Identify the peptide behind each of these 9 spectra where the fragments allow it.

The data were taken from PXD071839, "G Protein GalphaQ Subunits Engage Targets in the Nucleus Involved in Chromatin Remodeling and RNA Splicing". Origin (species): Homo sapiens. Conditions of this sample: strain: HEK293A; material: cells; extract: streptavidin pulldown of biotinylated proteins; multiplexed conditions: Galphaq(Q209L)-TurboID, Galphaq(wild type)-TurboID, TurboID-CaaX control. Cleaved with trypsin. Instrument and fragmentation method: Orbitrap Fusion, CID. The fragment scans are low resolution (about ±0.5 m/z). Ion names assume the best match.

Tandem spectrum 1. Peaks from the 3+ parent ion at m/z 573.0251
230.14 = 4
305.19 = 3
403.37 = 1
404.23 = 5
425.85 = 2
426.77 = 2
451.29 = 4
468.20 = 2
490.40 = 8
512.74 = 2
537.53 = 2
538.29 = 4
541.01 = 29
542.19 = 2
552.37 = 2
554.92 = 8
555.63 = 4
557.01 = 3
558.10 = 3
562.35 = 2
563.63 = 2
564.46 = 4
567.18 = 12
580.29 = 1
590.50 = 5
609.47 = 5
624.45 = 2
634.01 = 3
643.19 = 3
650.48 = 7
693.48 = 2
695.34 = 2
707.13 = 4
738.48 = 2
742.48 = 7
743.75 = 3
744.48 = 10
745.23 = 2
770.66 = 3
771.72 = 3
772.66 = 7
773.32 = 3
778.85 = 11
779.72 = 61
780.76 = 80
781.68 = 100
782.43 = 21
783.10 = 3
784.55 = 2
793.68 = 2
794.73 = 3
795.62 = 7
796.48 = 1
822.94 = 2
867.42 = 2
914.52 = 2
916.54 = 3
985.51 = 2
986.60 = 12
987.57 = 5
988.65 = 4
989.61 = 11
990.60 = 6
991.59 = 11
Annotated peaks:
451.29 y1
538.29 y2
609.47 y3
738.48 y4
650.48 y6++
554.92 b4++
590.50 b5++
634.01 b6++
567.18 precursor-H2O+++
Peptide: [+304.2071]-LK[+304.2071]EEASK[+304.2071]
Match confidence: highly likely
Theoretical neutral mass: 1716.0603 Da | Precursor mass error: -4.0 ppm | Residues whose order the peaks leave open: K2-E3

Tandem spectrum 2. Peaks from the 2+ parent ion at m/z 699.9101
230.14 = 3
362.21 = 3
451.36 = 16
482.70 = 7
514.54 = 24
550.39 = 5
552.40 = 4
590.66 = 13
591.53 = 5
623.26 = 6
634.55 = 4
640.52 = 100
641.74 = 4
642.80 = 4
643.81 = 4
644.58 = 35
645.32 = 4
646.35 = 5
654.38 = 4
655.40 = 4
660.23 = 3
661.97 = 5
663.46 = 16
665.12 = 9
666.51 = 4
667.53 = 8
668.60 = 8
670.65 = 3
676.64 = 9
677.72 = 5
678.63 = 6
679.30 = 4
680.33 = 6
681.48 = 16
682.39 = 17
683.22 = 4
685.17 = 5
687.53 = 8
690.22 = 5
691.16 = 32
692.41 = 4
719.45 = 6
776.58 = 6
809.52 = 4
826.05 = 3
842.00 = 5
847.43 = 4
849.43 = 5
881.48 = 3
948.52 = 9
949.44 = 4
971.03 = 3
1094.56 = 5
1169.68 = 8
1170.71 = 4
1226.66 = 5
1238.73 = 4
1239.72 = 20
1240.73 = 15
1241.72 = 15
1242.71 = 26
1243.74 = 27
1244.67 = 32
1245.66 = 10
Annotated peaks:
451.36 y1
552.40 y2
680.33 y3
809.52 y4
362.21 b1
590.66 b3
719.45 b4
847.43 b5
948.52 b6
663.46 y3-NH3
691.16 precursor-H2O++
591.53 b3 iso1
949.44 b6 iso1
Peptide: [+304.2071]-GVEEQTK[+304.2071]
Match confidence: highly likely
Theoretical neutral mass: 1397.8011 Da | Precursor mass error: +3.2 ppm | Residues whose order the peaks leave open: V2-E3

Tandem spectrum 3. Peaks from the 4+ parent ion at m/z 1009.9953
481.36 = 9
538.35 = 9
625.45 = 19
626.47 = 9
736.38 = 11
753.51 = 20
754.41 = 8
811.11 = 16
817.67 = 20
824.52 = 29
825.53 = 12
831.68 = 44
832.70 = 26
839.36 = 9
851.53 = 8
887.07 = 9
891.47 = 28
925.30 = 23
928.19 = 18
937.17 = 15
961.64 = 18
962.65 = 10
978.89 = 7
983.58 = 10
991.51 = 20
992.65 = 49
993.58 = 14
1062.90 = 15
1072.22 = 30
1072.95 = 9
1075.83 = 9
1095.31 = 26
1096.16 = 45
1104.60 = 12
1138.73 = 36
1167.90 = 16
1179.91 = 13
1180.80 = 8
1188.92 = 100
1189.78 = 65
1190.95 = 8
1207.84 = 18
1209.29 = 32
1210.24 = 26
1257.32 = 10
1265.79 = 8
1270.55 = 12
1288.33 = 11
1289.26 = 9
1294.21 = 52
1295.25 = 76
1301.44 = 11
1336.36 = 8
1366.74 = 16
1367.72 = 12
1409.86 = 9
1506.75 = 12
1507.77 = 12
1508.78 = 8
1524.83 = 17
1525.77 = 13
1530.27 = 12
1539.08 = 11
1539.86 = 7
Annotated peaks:
538.35 y2
625.45 y3
753.51 y4
824.52 y5
961.64 y6
481.36 y6++
1507.77 y12
811.11 y13++
1075.83 y18++
1188.92 y20++
1257.32 y21++
1336.36 y23++
891.47 y23+++
978.89 y25+++
991.51 b6
1104.60 b7
1366.74 b9
1524.83 b11
831.68 b12++
1095.31 b17++
1209.29 b19++
1265.79 b20++
1301.44 b21++
1539.08 b26++
1072.22 b27+++
1506.75 b11-H2O
626.47 y3 iso1
754.41 y4 iso1
825.53 y5 iso1
962.65 y6 iso1
1367.72 b9 iso1
1508.78 y12 iso1
1525.77 b11 iso1
Peptide: [+304.2071]-LAEEEDLFDSAHPEEGDLDLASESTAHAQSSK[+304.2071]
Match confidence: highly likely
Theoretical neutral mass: 4035.9318 Da | Precursor mass error: +5.0 ppm | Residues whose order the peaks leave open: L1-D6, F8-D9, S10-A11, P13-E14, E15-D17, L18-D19, S22-A26, S31-K32

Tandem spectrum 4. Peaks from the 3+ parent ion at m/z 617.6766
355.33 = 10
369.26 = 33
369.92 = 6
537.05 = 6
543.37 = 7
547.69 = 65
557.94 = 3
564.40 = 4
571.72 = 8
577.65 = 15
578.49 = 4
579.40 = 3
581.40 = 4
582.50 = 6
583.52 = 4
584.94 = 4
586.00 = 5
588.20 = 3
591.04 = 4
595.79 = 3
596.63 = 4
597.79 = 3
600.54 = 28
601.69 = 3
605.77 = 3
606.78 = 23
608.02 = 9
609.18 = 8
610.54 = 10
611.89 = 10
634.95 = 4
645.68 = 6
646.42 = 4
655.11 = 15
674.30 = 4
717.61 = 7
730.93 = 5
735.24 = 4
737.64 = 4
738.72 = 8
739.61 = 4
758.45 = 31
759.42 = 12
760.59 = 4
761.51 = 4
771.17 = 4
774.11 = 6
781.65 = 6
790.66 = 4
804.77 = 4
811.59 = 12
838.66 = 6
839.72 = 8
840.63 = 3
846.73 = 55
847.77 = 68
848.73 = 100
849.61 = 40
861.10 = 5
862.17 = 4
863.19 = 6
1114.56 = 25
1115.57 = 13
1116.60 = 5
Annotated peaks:
543.37 y5
758.45 y7
1114.56 y11
557.94 y11++
737.64 b1
369.26 b1++
547.69 b5++
591.04 b6++
655.11 b7++
790.66 b10++
611.89 precursor-H2O+++
759.42 y7 iso1
1115.57 y11 iso1
Peptide: [+304.2071]-K[+304.2071]PSGDSQPSSPR
Match confidence: highly likely
Theoretical neutral mass: 1850.0143 Da | Precursor mass error: -3.4 ppm | Residues whose order the peaks leave open: P2-D5, P8-S10, P11-R12

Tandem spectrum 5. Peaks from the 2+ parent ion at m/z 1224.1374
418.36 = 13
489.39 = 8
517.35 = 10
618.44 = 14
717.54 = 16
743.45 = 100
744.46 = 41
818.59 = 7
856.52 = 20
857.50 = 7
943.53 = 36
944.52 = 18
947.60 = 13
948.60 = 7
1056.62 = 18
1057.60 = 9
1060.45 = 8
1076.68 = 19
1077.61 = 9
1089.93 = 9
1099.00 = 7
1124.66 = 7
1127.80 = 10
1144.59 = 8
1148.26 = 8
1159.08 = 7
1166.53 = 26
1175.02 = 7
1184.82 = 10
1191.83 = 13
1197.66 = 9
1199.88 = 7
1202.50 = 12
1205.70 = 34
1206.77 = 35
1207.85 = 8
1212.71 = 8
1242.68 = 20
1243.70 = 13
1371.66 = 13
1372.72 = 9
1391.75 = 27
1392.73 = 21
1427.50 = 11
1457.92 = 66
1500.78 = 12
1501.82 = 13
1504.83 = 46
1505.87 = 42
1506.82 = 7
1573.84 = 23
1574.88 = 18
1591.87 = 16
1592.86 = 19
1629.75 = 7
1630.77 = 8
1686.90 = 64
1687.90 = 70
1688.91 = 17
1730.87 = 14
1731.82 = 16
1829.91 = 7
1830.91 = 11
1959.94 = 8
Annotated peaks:
517.35 y5
743.45 y7
856.52 y8
943.53 y9
1056.62 y10
1242.68 y11
1371.66 y12
1500.78 y13
1629.75 y14
1730.87 y15
1829.91 y16
418.36 b1
489.39 b2
618.44 b3
717.54 b4
818.59 b5
947.60 b6
1076.68 b7
1205.70 b8
1391.75 b9
1504.83 b10
1591.87 b11
1573.84 b11-H2O
1686.90 b12-H2O
744.46 y7 iso1
857.50 y8 iso1
944.52 y9 iso1
948.60 b6 iso1
1057.60 y10 iso1
1077.61 b7 iso1
1243.70 y11 iso1
1372.72 y12 iso1
1392.73 b9 iso1
1501.82 y13 iso1
1505.87 b10 iso1
1574.88 b11-H2O iso1
1592.86 b11 iso1
1630.77 y14 iso1
1687.90 b12-H2O iso1
1731.82 y15 iso1
Peptide: [+304.2071]-LAEVTEEEWLSIPEVGDAR
Match confidence: almost certain
Theoretical neutral mass: 2446.2552 Da | Precursor mass error: +2.1 ppm | Residues whose order the peaks leave open: P13-E14, V15-R19

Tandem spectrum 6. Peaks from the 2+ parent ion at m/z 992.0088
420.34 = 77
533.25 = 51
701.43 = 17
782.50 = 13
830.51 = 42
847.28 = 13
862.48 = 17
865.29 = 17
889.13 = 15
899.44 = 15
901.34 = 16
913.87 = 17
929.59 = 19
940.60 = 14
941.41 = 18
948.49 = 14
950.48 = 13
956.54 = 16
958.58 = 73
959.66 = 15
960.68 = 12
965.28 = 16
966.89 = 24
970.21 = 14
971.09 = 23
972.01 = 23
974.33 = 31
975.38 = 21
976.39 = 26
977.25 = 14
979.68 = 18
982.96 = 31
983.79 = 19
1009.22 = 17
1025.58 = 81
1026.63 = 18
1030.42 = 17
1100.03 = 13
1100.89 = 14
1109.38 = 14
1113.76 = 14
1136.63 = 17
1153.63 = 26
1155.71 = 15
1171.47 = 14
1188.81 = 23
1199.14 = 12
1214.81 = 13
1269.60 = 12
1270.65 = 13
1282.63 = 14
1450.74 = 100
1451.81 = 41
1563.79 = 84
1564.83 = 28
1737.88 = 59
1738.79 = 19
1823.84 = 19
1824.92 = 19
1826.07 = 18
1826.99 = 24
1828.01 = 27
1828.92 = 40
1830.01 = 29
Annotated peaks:
1025.58 y9
1153.63 y10
1282.63 y11
1450.74 y13
1563.79 y14
782.50 y14++
420.34 b1
533.25 b2
701.43 b4
830.51 b5
958.58 b6
1737.88 b13
1136.63 y10-NH3
940.60 b6-H2O
982.96 precursor-H2O++
959.66 b6 iso1
1026.63 y9 iso1
1451.81 y13 iso1
1564.83 y14 iso1
1738.79 b13 iso1
Peptide: [+304.2071]-DLPAEQPGSFLYDAR
Match confidence: almost certain
Theoretical neutral mass: 1982.0070 Da | Precursor mass error: -2.0 ppm | Residues whose order the peaks leave open: P3-A4, P7-D13, A14-R15

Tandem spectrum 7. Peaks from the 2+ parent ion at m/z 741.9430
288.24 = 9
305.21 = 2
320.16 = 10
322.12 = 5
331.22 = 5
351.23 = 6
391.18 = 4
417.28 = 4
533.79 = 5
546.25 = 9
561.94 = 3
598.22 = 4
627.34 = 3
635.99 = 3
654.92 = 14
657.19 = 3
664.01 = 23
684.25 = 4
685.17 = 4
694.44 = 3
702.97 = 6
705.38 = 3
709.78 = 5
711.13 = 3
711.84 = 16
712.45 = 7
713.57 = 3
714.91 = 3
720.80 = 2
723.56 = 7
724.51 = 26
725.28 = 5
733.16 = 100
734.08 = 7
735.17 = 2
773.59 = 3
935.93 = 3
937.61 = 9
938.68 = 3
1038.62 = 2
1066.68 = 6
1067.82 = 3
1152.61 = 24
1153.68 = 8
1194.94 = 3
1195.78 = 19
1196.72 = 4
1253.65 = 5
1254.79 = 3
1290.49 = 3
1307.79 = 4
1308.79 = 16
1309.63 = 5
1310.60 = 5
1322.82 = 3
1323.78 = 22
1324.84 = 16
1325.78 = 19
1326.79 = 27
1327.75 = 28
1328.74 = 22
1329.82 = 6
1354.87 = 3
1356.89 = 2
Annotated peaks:
288.24 y2
417.28 y3
546.25 y4
937.61 b3
1066.68 b4
1195.78 b5
1308.79 b6
654.92 b6++
733.16 precursor-H2O++
938.68 b3 iso1
1067.82 b4 iso1
1196.72 b5 iso1
1309.63 b6 iso1
Peptide: [+304.2071]-AK[+304.2071]EEELR
Match confidence: more likely than not

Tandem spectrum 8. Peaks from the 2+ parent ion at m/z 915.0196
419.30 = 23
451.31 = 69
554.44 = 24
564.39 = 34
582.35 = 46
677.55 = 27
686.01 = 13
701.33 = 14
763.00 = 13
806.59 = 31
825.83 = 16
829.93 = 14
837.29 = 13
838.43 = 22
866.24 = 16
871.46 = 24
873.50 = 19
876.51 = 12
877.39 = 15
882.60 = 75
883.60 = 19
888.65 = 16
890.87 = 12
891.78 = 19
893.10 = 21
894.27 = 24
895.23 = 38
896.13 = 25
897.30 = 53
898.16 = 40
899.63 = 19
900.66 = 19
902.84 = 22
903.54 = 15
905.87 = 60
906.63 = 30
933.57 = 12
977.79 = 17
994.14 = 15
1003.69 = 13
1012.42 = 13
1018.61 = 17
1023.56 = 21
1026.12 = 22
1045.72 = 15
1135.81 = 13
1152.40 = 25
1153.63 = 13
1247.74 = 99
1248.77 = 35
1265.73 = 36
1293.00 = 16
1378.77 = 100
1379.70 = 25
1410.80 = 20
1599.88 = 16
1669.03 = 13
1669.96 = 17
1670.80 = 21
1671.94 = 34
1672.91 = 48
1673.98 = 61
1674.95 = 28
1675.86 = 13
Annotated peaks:
451.31 y1
564.39 y2
677.55 y3
806.59 y4
1247.74 y8
1410.80 y9
419.30 b1
582.35 b2
1023.56 b6
1265.73 b8
1378.77 b9
876.51 b5-H2O
877.39 b5-NH3
554.44 a2
905.87 precursor-H2O++
1248.77 y8 iso1
1379.70 b9 iso1
Peptide: [+304.2071]-NYPSQEELIK[+304.2071]
Match confidence: almost certain
Theoretical neutral mass: 1828.0228 Da | Precursor mass error: +1.0 ppm | Residues whose order the peaks leave open: P3-E6

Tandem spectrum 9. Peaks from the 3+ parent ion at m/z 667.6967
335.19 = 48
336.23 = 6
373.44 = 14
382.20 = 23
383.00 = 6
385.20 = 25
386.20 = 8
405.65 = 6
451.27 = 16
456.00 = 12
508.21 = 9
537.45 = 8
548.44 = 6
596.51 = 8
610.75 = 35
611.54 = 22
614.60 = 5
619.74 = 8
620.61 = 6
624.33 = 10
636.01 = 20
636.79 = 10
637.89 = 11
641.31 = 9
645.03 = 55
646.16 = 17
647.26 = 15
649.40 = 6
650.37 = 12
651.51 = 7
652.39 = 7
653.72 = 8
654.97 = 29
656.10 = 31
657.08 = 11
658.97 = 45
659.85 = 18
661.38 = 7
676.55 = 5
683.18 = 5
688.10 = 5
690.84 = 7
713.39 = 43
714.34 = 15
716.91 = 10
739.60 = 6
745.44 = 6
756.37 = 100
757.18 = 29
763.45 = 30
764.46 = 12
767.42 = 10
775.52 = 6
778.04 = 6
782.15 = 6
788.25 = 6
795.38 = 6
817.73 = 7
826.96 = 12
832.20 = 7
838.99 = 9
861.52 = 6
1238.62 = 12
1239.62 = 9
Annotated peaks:
451.27 y1
763.45 y4
382.20 y4++
456.00 y5++
596.51 y8++
645.03 y9++
713.39 b3
1238.62 b8
619.74 b8++
649.40 y3-NH3
745.44 y4-H2O
636.01 y9-H2O++
537.45 b7-H2O++
610.75 b8-H2O++
714.34 b3 iso1
764.46 y4 iso1
1239.62 b8 iso1
Peptide: [+304.2071]-NMYPPPSFPTNK[+304.2071]
Match confidence: highly likely
Theoretical neutral mass: 2000.0687 Da | Precursor mass error: -0.2 ppm | Residues whose order the peaks leave open: N1-Y3, P5-S7, P9-N11